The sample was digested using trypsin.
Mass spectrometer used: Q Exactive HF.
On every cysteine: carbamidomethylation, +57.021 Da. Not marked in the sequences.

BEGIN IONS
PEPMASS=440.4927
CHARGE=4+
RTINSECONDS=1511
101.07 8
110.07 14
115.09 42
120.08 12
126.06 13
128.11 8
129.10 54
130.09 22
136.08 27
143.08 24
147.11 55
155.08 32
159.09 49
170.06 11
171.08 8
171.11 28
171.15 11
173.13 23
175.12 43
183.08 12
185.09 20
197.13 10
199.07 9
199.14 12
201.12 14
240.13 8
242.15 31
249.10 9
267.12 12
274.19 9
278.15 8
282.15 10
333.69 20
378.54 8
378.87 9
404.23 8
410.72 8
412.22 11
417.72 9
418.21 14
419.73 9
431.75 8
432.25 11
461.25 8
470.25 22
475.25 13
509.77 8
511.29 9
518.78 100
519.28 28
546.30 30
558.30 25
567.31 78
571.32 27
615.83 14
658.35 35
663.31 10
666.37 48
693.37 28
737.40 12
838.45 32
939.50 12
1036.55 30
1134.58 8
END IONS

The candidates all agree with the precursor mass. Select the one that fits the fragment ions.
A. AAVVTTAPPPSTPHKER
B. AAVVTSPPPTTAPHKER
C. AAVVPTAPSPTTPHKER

Option: B; peptide: AAVVTSPPPTTAPHKER. The number of matched b and y ions is 6 for A, 15 for B and 6 for C.

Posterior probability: 99%
Explained peaks:
110.07: immonium H
115.09: a2
143.08: b2
171.11: int. AV
171.15: int. VV-CO
173.13: int. VT-CO
175.12: y1
185.09: int. SP
199.14: int. VV
201.12: int. VT
242.15: b3
282.15: int. SPP
333.69: y5²⁺
378.54: y10³⁺
378.87: y10³⁺ isotope
410.72: y7-H2O²⁺
419.73: y7²⁺
461.25: y8-H2O²⁺
470.25: y8²⁺
509.77: y9-H2O²⁺
511.29: b6-H2O
518.78: y9²⁺
558.30: y10-H2O²⁺
567.31: y10²⁺
615.83: y11²⁺
666.37: y5
737.40: y6
838.45: y7
939.50: y8
1036.55: y9